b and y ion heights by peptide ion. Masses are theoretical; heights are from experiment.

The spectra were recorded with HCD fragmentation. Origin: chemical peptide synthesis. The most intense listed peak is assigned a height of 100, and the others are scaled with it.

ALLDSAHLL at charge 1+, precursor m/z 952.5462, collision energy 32
(185.128, 8.00) <b2>
(245.186, 4.00) <y2>
(298.213, 5.00) <b3>
(382.245, 58.98) <y3>
(413.239, 5.00) <b4>
(453.282, 10.00) <y4>
(500.271, 5.00) <b5>
(540.314, 12.00) <y5>
(571.309, 21.00) <b6>
(655.341, 7.00) <y6>
(708.367, 100.00) <b7>
(768.425, 5.00) <y7>
(821.452, 48.00) <b8>

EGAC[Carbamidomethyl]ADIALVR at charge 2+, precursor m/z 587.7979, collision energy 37
(175.119, 42.99) <y1>
(187.071, 33.01) <b2>
(258.108, 7.00) <b3>
(274.187, 18.99) <y2>
(387.271, 23.00) <y3>
(418.139, 6.00) <b4>
(458.309, 70.02) <y4>
(459.247, 2.00) <y8²⁺>
(571.393, 97.02) <y5>
(686.420, 98.00) <y6>
(757.457, 100.00) <y7>
(917.487, 42.99) <y8>
(988.524, 7.00) <y9>
(1045.546, 7.00) <y10>

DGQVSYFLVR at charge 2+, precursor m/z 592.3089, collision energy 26
(173.056, 8.00) <b2>
(175.119, 6.00) <y1>
(274.187, 6.00) <y2>
(301.114, 50.98) <b3>
(387.271, 6.00) <y3>
(400.183, 11.00) <b4>
(487.215, 3.00) <b5>
(506.285, 2.00) <y8²⁺>
(534.340, 16.00) <y4>
(697.403, 23.00) <y5>
(784.435, 100.00) <y6>
(883.504, 54.00) <y7>

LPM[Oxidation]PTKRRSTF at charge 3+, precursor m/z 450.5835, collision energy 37
(166.086, 3.00) <y1>
(211.144, 2.00) <b2>
(397.735, 2.00) <y6²⁺>
(448.259, 2.00) <y7²⁺>
(496.785, 100.00) <y8²⁺>
(510.267, 2.00) <y4>
(570.303, 22.00) <y9²⁺>
(618.830, 17.00) <y10²⁺>
(992.564, 2.00) <y8>

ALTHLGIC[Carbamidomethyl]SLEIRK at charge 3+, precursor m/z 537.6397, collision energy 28
(147.113, 4.94) <y1>
(185.128, 13.57) <b2>
(273.174, 2.47) <y4²⁺>
(286.176, 12.35) <b3>
(303.214, 2.47) <y2>
(329.716, 6.17) <y5²⁺>
(353.716, 1.23) <b7²⁺>
(373.232, 6.17) <y6²⁺>
(416.298, 11.11) <y3>
(423.235, 4.94) <b4>
(433.731, 3.70) <b8²⁺>
(453.247, 14.82) <y7²⁺>
(477.247, 2.47) <b9²⁺>
(509.789, 4.94) <y8²⁺>
(536.319, 9.88) <b5>
(538.300, 100.00) <y9²⁺>
(545.341, 32.10) <y4>
(593.341, 13.57) <b6>
(594.842, 17.29) <y10²⁺>
(654.853, 4.94) <b12²⁺>
(658.425, 14.82) <y5>
(663.372, 28.39) <y11²⁺>
(706.425, 16.05) <b7>
(713.895, 60.50) <y12²⁺>
(732.903, 3.70) <b13²⁺>
(745.457, 23.46) <y6>
(770.437, 3.70) <y13²⁺>
(866.455, 2.47) <b8>
(905.487, 7.41) <y7>
(953.487, 6.17) <b9>
(1075.593, 3.70) <y9>
(1188.677, 2.47) <y10>

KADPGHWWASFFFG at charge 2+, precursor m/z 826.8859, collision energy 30
(200.139, 4.00) <b2>
(223.108, 54.00) <y2>
(315.166, 75.98) <b3>
(370.176, 20.00) <y3>
(469.241, 3.00) <b5>
(489.733, 8.00) <b8²⁺>
(517.245, 2.00) <y4>
(525.251, 18.01) <b9²⁺>
(568.767, 37.99) <b10²⁺>
(604.277, 2.00) <y5>
(606.299, 23.00) <b6>
(642.301, 71.00) <b11²⁺>
(675.314, 3.00) <y6>
(715.836, 100.00) <b12²⁺>
(789.370, 34.01) <b13²⁺>
(792.379, 21.00) <b7>
(861.393, 4.00) <y7>
(978.458, 14.00) <b8>
(1047.472, 3.00) <y8>
(1049.495, 15.00) <b9>
(1136.527, 14.00) <b10>
(1184.531, 2.00) <y9>
(1283.596, 23.00) <b11>
(1338.605, 14.00) <y11>
(1430.664, 13.00) <b12>

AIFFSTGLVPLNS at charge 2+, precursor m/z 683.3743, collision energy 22
(185.128, 5.00) <b2>
(220.093, 16.00) <y2>
(332.197, 8.00) <b3>
(430.230, 100.00) <y4>
(479.265, 4.00) <b4>
(529.298, 10.00) <y5>
(566.297, 2.00) <b5>
(667.345, 2.00) <b6>
(699.404, 2.00) <y7>
(724.366, 3.00) <b7>
(800.451, 2.00) <y8>
(837.451, 13.00) <b8>
(887.483, 3.00) <y9>
(936.519, 30.00) <b9>
(1034.552, 2.00) <y10>
(1146.656, 4.00) <b11>

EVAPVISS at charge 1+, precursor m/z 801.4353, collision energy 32
(193.082, 6.00) <y2>
(229.118, 22.00) <b2>
(300.155, 25.00) <b3>
(306.166, 28.00) <y3>
(397.208, 10.00) <b4>
(496.277, 32.01) <b5>
(502.287, 100.00) <y5>
(573.324, 22.00) <y6>
(609.361, 13.00) <b6>

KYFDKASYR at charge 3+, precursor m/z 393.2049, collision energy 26
(175.119, 11.00) <y1>
(213.111, 2.00) <y3²⁺>
(248.629, 6.00) <y4²⁺>
(292.166, 3.00) <b2>
(312.677, 13.00) <y5²⁺>
(338.182, 11.00) <y2>
(370.190, 11.00) <y6²⁺>
(377.200, 3.00) <b6²⁺>
(425.214, 77.98) <y3>
(439.234, 3.00) <b3>
(443.725, 42.99) <y7²⁺>
(496.251, 73.00) <y4>
(525.256, 100.00) <y8²⁺>
(554.261, 16.00) <b4>
(624.346, 11.00) <y5>
(682.356, 10.00) <b5>
(739.373, 23.00) <y6>
(886.442, 4.00) <y7>

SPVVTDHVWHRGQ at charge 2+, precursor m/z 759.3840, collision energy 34
(147.076, 4.76) <y1>
(185.092, 54.79) <b2>
(284.160, 100.00) <b3>
(360.199, 26.20) <y3>
(383.229, 25.00) <b4>
(460.236, 22.62) <y7²⁺>
(484.277, 5.95) <b5>
(497.258, 44.04) <y4>
(517.749, 5.95) <y8²⁺>
(568.273, 22.62) <y9²⁺>
(599.304, 11.90) <b6>
(617.807, 34.52) <y10²⁺>
(657.839, 5.95) <b11²⁺>
(667.342, 10.71) <y11²⁺>
(683.337, 96.44) <y5>
(686.349, 5.95) <b12²⁺>
(715.868, 23.80) <y12²⁺>
(736.362, 25.00) <b7>
(782.406, 47.61) <y6>
(835.431, 16.66) <b8>
(919.465, 97.61) <y7>
(1021.510, 5.95) <b9>
(1034.491, 36.91) <y8>
(1135.539, 92.87) <y9>
(1158.569, 3.57) <b10>
(1234.608, 50.00) <y10>
(1333.676, 20.24) <y11>

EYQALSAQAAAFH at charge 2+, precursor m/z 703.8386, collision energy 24
(156.077, 8.00) <y1>
(293.113, 6.00) <b2>
(303.145, 9.00) <y2>
(374.182, 16.00) <y3>
(421.172, 18.99) <b3>
(445.219, 11.00) <y4>
(492.209, 25.00) <b4>
(493.756, 2.00) <y10²⁺>
(516.257, 15.00) <y5>
(557.786, 16.00) <y11²⁺>
(605.293, 14.00) <b5>
(644.315, 14.00) <y6>
(692.325, 6.00) <b6>
(715.352, 33.01) <y7>
(763.362, 3.00) <b7>
(802.384, 100.00) <y8>
(915.468, 40.99) <y9>
(962.458, 2.00) <b9>
(986.505, 37.99) <y10>
(1033.495, 3.00) <b10>
(1114.564, 9.00) <y11>

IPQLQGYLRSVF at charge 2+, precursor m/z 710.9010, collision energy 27
(166.086, 3.00) <y1>
(211.144, 6.00) <b2>
(265.155, 2.00) <y2>
(339.203, 15.00) <b3>
(452.287, 7.00) <b4>
(508.288, 5.00) <y4>
(535.311, 3.00) <b9²⁺>
(578.827, 6.00) <b10²⁺>
(580.345, 8.00) <b5>
(605.833, 3.00) <y10²⁺>
(621.372, 4.00) <y5>
(628.362, 20.00) <b11²⁺>
(637.367, 4.00) <b6>
(654.359, 100.00) <y11²⁺>
(784.435, 3.00) <y6>
(800.430, 2.00) <b7>
(841.457, 23.00) <y7>
(913.514, 1.00) <b8>
(969.515, 22.00) <y8>
(1082.599, 21.00) <y9>
(1210.658, 14.00) <y10>
(1307.711, 4.00) <y11>

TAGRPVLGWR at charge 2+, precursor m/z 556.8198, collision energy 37
(173.092, 23.00) <b2>
(175.119, 42.99) <y1>
(230.114, 4.00) <b3>
(361.198, 3.00) <y2>
(364.216, 11.00) <y6²⁺>
(376.724, 1.00) <b8²⁺>
(386.215, 28.00) <b4>
(418.220, 8.00) <y3>
(442.267, 3.00) <y7²⁺>
(470.777, 5.00) <y8²⁺>
(506.296, 5.00) <y9²⁺>
(531.304, 12.00) <y4>
(582.336, 8.00) <b6>
(630.372, 5.00) <y5>
(695.420, 11.00) <b7>
(727.425, 100.00) <y6>
(752.441, 24.00) <b8>
(938.521, 12.00) <b9>

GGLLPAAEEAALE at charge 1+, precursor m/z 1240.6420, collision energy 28
(228.134, 16.00) <b3>
(341.218, 12.00) <b4>
(438.271, 8.00) <b5>
(509.308, 13.00) <b6>
(580.345, 36.01) <b7>
(661.304, 3.00) <y6>
(709.388, 30.00) <b8>
(732.341, 3.00) <y7>
(838.430, 32.01) <b9>
(900.431, 79.98) <y9>
(909.468, 50.98) <b10>
(980.505, 100.00) <b11>
(1013.515, 9.00) <y10>
(1093.589, 37.99) <b12>